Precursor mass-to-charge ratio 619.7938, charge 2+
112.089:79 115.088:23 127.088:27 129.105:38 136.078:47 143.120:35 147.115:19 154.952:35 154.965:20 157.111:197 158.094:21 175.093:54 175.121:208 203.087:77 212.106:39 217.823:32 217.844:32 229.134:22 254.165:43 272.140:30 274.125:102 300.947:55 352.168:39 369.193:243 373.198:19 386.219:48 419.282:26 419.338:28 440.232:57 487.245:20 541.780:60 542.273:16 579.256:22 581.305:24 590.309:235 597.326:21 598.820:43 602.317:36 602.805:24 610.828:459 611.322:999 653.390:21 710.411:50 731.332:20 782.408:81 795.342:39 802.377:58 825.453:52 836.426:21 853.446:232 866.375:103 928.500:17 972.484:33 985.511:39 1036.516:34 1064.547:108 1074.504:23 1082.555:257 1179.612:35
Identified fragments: 112.089 (imm R-NH3), 157.111 (y1-H2O), 158.094 (y1-NH3), 175.093 (a2), 175.121 (y1), 203.087 (b2), 274.125 (b3), 373.198 (b4), 579.256 (y4), 795.342 (y6), 802.377 (y7-CH4SO), 866.375 (y7), 972.484 (y9-CH4SO)
Matches:
  AMAVASEQEM[Oxidation]R [0.90]
Matched intensity: 21%
Backbone bonds with an ion: 6 of 10
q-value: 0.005
Protein: Flotillin-like protein FloA (yqfA, A0A1D2LVS8)
Residues: 259-269
Species: Brochothrix thermosphacta
Neutral mass: 1237.573 Da
Order not shown by the fragments: A1-M2, S6-E7, Q8-M10
Another precursor seems to contribute: RPGSMGPVAPNR/2 at m/z 619.83, with 254.165 (b2), 386.219 (y3), 782.408 (b8), 853.446 (b9), 1064.547 (b11), 1082.555 (y11)

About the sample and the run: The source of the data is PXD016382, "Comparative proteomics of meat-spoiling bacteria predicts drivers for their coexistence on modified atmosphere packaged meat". Sample details: material: bacterial cells; medium: meat simulation medium; time: exponential growth phase. Digestion was done with trypsin. Acquisition details: instrument Q Exactive HF-X, fragmentation HCD.